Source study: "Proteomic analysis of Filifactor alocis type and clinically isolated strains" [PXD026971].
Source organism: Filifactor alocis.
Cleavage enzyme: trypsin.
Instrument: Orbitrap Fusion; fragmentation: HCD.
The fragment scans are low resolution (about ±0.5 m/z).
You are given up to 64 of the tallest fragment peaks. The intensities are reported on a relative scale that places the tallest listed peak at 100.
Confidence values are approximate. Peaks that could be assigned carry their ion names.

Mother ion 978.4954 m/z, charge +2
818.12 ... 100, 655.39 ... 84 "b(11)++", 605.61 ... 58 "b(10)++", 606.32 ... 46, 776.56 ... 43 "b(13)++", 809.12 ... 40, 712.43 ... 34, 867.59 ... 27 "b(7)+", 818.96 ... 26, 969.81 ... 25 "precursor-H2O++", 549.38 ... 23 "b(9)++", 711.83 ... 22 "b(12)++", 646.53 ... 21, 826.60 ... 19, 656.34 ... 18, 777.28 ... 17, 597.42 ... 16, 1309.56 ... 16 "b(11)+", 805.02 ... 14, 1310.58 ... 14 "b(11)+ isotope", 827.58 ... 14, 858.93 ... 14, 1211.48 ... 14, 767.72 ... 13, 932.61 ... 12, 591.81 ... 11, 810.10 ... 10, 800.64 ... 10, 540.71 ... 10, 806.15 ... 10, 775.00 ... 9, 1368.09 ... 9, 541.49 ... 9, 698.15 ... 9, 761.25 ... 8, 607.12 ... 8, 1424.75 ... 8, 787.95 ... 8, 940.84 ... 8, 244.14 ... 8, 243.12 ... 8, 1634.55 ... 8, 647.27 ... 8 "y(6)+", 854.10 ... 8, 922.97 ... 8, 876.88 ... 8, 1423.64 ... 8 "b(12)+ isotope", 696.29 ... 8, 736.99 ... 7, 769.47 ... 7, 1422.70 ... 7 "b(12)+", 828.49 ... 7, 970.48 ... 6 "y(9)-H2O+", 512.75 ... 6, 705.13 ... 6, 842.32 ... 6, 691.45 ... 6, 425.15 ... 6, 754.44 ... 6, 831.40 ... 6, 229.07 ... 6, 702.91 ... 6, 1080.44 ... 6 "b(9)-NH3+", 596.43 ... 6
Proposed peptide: QGHRQPYTELVIETVEG
How sure: high
Other contenders: none
Molecular formula: C85H134N24O29
Precursor mass error: +0.7 ppm
Cleavages seen: 6 of 16
Source protein: Large ribosomal subunit protein bL21 (rplU, D6GS76)
Neutral mass: 1954.976 Da